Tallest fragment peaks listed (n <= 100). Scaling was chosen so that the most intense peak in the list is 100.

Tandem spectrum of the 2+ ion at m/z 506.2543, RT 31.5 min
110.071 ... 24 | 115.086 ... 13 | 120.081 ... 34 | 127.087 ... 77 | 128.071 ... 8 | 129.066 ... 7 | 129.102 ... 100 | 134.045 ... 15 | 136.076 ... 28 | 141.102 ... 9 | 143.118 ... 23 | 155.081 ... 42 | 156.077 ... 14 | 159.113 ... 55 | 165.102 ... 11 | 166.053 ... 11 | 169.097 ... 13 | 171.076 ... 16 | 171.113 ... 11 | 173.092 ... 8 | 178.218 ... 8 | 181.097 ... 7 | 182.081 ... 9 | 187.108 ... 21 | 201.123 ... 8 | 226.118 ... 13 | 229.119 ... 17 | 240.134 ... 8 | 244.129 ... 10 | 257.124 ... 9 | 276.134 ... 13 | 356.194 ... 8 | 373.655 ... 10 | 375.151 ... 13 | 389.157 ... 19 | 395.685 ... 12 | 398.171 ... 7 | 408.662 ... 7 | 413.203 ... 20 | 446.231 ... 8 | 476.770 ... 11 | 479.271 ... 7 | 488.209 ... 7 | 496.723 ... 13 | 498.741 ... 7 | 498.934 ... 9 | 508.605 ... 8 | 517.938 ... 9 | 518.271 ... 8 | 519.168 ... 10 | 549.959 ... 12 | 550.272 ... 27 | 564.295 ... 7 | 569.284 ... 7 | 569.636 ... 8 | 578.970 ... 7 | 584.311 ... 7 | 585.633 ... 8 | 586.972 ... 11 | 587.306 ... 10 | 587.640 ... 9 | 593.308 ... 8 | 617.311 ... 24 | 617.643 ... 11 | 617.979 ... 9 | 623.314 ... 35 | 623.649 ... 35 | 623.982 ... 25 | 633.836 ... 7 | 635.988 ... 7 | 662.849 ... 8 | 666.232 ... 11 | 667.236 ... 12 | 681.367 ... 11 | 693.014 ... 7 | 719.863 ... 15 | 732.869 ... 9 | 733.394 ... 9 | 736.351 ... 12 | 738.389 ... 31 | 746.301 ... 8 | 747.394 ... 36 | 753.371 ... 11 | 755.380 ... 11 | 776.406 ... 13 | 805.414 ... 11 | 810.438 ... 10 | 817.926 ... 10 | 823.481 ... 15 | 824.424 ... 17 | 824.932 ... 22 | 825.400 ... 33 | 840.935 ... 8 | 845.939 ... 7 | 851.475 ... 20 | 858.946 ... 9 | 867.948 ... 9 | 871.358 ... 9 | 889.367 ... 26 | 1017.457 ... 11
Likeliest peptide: SVFQGHVTH [near certain, 98%]
Calculated mass: 1010.4934 Da | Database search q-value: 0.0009 | Species: Homo sapiens | Order not fixed by the main ion series: S1-V2, F3-Q4, G5-H6
Interpreted peaks: a2 = 159.11, imm(F) = 120.08, y7 = 825.40, y5 = 550.27, imm(H) = 110.07, b2 = 187.11, y7++ = 413.20, y1 = 156.08, b2-H2O = 169.10, b7 = 755.38, y2 = 257.12, y3 = 356.19

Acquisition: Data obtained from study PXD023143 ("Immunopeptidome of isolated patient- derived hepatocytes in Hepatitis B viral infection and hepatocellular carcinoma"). In terms of species, the sample is from Homo sapiens. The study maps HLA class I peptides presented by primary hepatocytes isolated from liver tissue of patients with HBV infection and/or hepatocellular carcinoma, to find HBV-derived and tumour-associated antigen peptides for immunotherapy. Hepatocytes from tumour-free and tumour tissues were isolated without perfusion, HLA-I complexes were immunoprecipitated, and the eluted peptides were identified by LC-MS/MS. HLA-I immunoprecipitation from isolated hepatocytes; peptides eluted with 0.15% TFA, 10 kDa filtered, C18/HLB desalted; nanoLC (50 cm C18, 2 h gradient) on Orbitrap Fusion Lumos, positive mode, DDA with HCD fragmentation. Conditions of this sample: extract: HLA-I bound peptides (immunoprecipitation). The workflow contained no protease digestion step. Mass spectrometer: Orbitrap Fusion Lumos. Fragmentation method: HCD.